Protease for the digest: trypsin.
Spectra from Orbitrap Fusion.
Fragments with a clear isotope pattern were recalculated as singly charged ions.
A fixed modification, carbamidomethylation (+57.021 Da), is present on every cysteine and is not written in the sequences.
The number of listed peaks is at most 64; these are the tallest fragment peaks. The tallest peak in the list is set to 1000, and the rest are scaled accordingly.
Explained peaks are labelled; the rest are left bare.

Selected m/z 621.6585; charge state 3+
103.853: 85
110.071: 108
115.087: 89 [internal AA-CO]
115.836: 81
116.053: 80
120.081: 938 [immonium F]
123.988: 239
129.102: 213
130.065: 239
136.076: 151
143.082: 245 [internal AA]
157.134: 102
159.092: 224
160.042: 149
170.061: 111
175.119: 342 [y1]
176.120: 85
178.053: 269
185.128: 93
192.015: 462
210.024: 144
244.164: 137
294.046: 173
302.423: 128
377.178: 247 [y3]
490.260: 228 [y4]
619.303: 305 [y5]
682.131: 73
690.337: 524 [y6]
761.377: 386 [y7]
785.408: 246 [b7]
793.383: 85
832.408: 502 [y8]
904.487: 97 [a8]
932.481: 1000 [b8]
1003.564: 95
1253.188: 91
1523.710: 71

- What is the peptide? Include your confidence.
  VTIRDEAFVAAAELSDR (very strong)

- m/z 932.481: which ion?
  The signal at m/z 932.481 is annotated b8: the first 8 residues (VTIRDEAF), charge 1+.

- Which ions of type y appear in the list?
  y1, y3, y4, y5, y6, y7 and y8.

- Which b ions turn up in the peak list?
  b7 and b8.